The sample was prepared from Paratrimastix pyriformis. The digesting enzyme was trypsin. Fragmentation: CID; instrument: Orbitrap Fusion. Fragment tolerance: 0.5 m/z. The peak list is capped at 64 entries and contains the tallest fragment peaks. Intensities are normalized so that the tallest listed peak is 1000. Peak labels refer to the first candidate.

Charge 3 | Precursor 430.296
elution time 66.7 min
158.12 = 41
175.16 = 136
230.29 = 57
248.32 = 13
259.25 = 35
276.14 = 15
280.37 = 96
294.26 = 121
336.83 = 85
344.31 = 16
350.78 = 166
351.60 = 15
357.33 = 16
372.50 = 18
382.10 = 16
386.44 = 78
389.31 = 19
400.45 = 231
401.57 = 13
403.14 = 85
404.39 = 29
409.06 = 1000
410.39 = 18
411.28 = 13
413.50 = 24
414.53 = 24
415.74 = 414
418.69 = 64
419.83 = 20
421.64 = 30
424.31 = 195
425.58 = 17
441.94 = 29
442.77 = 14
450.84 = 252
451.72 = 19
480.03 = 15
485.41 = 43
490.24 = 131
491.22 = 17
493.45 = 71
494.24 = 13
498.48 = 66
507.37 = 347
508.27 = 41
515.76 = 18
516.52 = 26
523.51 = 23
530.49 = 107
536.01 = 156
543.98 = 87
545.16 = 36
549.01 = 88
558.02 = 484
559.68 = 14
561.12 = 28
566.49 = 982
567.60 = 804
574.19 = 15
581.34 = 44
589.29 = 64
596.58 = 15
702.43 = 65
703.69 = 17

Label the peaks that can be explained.
175.16	y1
490.24	y4
589.29	y5
702.43	y6
294.26	b1(2+)
350.78	b2(2+)
400.45	b3(2+)
450.84	b4(2+)
507.37	b5(2+)
558.02	b6(2+)
158.12	y1-17
549.01	b6-18(2+)
424.31	prec-18(3+)
491.22	y4+i

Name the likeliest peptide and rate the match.
#1 (+229.16)-K(+229.16)LVTLTR, almost certain